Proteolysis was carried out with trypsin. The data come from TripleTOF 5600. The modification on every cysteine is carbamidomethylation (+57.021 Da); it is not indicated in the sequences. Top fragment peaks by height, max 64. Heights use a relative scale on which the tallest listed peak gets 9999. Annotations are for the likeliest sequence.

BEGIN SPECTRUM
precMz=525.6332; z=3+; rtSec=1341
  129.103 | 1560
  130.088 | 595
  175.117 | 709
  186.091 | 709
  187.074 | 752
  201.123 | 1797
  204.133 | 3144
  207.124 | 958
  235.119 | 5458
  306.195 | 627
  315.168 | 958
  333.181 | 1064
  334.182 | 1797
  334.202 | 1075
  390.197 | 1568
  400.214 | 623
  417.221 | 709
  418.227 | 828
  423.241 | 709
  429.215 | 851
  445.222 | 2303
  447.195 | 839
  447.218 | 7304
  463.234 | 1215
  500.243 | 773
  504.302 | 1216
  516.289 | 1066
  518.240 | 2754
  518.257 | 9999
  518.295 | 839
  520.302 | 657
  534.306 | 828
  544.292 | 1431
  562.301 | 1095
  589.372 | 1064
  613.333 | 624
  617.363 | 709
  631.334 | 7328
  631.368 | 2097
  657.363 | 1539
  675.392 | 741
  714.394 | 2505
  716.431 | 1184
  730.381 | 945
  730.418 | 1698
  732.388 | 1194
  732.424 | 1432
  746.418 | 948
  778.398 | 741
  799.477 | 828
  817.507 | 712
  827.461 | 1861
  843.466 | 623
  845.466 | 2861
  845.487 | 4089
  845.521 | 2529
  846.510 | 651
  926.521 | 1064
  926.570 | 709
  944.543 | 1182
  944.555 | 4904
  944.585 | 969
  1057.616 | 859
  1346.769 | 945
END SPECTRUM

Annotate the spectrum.
204.133 → y2 +GK
333.181 → y3 +E
390.197 → y4 +G
447.218 → y5 +G
518.257 → y6 +A
631.334 → y7 +L
730.418 → y8 +V
1346.769 → y14
463.234 → b4
562.301 → b5 +V
675.392 → b6 +L
845.487 → b8 +GI
423.241 → b8++
944.555 → b9 +V
129.103 → y1-H2O
130.088 → y1-NH3
315.168 → y3-H2O
429.215 → y5-H2O
500.243 → y6-H2O
613.333 → y7-H2O
445.222 → b4-H2O
544.292 → b5-H2O
657.363 → b6-H2O
714.394 → b7-H2O
201.123 → a2
534.306 → a5
207.124 → PH-CO internal
235.119 → PH internal

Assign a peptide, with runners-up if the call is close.
EVPHVLGIVLAGGEGK
Confidence in the match: very high

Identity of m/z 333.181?
The m/z 333.181 peak is y3, meaning the last 3 residues (EGK), charge 1+.

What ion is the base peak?
That's y6 at m/z 518.257, in other words the last 6 residues (AGGEGK), charge 1+.

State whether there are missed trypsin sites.
It has none.

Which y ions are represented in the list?
y2, y3, y4, y5, y6, y7, y8 and y14.